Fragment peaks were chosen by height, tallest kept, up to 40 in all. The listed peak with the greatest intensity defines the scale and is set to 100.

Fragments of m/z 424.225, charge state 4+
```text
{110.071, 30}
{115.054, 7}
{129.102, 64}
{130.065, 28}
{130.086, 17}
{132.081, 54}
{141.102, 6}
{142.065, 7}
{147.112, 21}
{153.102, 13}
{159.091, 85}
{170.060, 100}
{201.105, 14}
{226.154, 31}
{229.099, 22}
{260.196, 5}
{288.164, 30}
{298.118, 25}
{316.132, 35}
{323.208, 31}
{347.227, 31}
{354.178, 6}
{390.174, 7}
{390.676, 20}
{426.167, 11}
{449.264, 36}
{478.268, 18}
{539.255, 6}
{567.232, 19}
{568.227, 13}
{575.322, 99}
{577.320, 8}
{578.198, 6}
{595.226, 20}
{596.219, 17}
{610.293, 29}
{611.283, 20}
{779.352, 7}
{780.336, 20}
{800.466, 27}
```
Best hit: WSSN(+0.98)HLAPPKPMSLK
Estimated confidence: tentative, 60%
Not ruled out: WSSNHLAPPKPMSLK via the M+1 peak [speculative, 35%]
Measured neutral mass: 1692.871 Da
Marked peaks for the leading candidate: {"y1 +K": 147.112, "y2 +L": 260.196, "y3 +S": 347.227, "y4 +M": 478.268, "y5 +P": 575.322, "y5 2+": 288.164, "y7 +PK": 800.466, "y8 2+ +P": 449.264, "y1-H2O": 129.102, "y1-NH3": 130.086, "b5-H2O": 595.226, "b5-H2O 2+": 298.118, "b7-H2O": 779.352, "b7-NH3": 780.336, "b7-H2O 2+": 390.174, "PM-CO internal": 201.105, "PK internal": 226.154, "PM internal": 229.099, "PMS internal": 316.132, "PPK internal": 323.208, "imm(H)": 110.071, "imm(W)": 159.091}

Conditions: Sample from Homo sapiens. Fragmentation was carried out by HCD.